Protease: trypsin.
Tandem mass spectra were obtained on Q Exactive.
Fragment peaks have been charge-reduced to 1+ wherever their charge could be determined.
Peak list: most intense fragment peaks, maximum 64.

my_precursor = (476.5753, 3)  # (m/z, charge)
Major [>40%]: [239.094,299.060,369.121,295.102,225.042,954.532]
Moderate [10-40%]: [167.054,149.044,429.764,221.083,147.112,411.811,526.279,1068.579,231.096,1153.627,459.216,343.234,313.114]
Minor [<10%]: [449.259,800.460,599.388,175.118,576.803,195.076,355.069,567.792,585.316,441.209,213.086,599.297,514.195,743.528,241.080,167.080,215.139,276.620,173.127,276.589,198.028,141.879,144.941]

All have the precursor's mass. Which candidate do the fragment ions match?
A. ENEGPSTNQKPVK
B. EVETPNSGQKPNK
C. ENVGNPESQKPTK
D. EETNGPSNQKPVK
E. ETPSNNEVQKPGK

Best fit: D
Matched b and y ions by option: 3 for A, 2 for B, 1 for C, 8 for D and 2 for E.

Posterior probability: 99%
Assignments:
147.112: y1
231.096: a2
241.080: b2-H2O
343.234: y3
449.259: y8++
526.279: y10-NH3++
576.803: y11-NH3++
585.316: y11++
599.388: y5
800.460: y7
954.532: y9
1068.579: y10